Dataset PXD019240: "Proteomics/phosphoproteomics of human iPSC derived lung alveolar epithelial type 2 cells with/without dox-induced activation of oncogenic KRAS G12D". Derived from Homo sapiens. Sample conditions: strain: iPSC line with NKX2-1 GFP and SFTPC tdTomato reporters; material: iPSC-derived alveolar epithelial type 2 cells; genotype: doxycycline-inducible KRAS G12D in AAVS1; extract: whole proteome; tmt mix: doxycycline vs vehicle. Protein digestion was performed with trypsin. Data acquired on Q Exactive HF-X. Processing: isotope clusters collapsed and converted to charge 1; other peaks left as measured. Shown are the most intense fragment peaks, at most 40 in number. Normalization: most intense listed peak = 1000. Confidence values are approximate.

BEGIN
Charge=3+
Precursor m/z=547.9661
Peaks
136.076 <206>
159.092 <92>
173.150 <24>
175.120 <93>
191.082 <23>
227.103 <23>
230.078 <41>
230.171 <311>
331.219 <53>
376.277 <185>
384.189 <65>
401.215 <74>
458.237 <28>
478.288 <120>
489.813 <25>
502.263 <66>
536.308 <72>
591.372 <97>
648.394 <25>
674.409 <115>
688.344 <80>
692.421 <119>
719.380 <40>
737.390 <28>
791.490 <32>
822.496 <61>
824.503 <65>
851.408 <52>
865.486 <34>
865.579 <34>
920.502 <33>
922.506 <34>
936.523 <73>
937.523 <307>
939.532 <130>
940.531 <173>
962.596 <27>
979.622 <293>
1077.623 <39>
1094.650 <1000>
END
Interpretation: (+229.16)-TFLTVYWTPER
How sure: confident
Close rivals: none
PTMs: a TMT 6/10/11-plex tag on the N-terminus | Monoisotopic mass: 1640.8765 Da | Intensity explained: 36% | Bonds covered: 9 of 10 | Precursor neutral mass: 1640.876 Da | Order not shown by the fragments: P9-E10
Fragment annotation:
imm. Y: 136.076
imm. W: 159.092
y1: 175.120
intact tag: 230.171
b1: 331.219
y3-17: 384.189
y3: 401.215
b2: 478.288
y4: 502.263
b3: 591.372
b4-18: 674.409
y5: 688.344
b4: 692.421
b5: 791.490
y6: 851.408